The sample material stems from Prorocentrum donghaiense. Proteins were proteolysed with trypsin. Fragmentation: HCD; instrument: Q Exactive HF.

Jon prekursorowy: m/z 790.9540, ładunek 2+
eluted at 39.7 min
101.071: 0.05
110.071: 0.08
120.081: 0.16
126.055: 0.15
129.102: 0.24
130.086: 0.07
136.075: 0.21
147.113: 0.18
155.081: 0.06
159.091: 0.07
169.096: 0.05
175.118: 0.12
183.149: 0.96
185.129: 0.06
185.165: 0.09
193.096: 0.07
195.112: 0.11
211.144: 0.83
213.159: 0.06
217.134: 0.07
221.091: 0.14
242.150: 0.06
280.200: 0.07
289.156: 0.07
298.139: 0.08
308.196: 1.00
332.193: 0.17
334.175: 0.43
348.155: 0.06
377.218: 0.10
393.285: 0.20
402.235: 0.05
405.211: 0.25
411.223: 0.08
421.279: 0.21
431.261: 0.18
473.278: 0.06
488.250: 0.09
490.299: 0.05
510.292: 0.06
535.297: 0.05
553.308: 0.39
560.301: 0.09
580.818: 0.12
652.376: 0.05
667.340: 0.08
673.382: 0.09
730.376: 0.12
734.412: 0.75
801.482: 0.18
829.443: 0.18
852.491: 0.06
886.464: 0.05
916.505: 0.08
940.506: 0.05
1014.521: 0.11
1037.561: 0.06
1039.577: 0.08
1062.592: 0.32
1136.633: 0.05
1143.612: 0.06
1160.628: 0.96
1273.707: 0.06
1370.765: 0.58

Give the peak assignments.
immonium Q: 101.071
immonium F: 120.081
y1-H2O: 129.102
y1-NH3: 130.086
y1: 147.113
a2: 183.149
int. PP: 195.112
b2: 211.144
a3: 280.200
b3: 308.196
y3: 332.193
a4: 393.285
b4: 421.279
y4: 431.261
int. PFDK: 488.250
y5: 560.301
y10 2+: 580.818
int. PPIPFD: 667.340
y6: 673.382
int. PFDKLE: 730.376
y13 2+: 734.412
y7: 801.482
y8: 916.505
y10-NH3: 1143.612
y10: 1160.628
y11: 1273.707
y12: 1370.765

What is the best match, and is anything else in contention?
IPPIPFDKLEVGQK [99%]

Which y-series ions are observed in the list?
y1, y3, y4, y5, y6, y7, y8, y10, y11, y12 and y13.

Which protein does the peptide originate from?
S1 motif domain-containing protein (PCOR1329_LOCUS49238, A0ABN9UK49, Prorocentrum cordatum), residues 120 to 133.

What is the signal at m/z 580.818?
m/z 580.818 is assigned as y10 2+, that is, the last 10 residues (PFDKLEVGQK), charge 2+.

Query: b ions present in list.
b2, b3 and b4.